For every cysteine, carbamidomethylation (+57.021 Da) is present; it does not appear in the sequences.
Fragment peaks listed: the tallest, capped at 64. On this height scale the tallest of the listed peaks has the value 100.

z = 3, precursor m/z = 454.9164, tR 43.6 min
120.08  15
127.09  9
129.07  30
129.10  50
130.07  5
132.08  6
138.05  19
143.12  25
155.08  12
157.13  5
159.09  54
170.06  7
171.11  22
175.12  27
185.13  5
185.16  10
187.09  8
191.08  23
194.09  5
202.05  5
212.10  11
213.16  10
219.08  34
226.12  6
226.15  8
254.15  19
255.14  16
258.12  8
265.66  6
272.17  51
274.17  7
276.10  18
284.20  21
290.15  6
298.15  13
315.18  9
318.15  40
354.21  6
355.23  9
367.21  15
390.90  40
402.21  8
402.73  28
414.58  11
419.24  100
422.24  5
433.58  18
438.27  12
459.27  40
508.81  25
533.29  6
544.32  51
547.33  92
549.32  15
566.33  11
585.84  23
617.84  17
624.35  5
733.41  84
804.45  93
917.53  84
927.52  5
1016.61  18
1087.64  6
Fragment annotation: 175.12 (y1), 272.17 (y2), 419.24 (y3), 547.33 (y4), 274.17 (y4^2), 733.41 (y5), 804.45 (y6), 402.73 (y6^2), 917.53 (y7), 459.27 (y7^2), 1016.61 (y8), 508.81 (y8^2), 1087.64 (y9), 544.32 (y9^2), 617.84 (y10^2), 129.07 (b2), 276.10 (b3), 255.14 (y2-NH3), 402.21 (y3-NH3), 265.66 (y4-NH3^2), 585.84 (y10-CH4SO^2), 212.10 (b3-CH4SO), 566.33 (b7-CH4SO), 433.58 (p-CH4SO^3), 143.12 (int. AV-CO), 157.13 (int. LA-CO), 171.11 (int. AV), 185.13 (int. LA), 185.16 (int. VL-CO), 191.08 (int. AM[Oxidation]-CO), 213.16 (int. VL), 219.08 (int. AM[Oxidation]), 258.12 (int. AW), 284.20 (int. AVL), 315.18 (int. WK), 318.15 (int. M[Oxidation]AV), 355.23 (int. AVLA), 533.29 (int. AWKF), 120.08 (imm F), 159.09 (imm W)
Best match: GAM[Oxidation]AVLAWKFPR
Reliability: 0.99
Next best: none
Calculated monoisotopic mass: 1361.7278 Da | Error: -0.3 ppm | Explained intensity: 80% | Cleavages seen: 10 of 11 | From protein: Alpha-N-acetylneuraminide alpha-2,8-sialyltransferase (ST8SIA1, Q92185) | Measured neutral mass: 1361.727 Da | Order taken from the database: G1-A2

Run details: Sample organism: Homo sapiens. Digested with trypsin. The spectra were recorded with HCD fragmentation.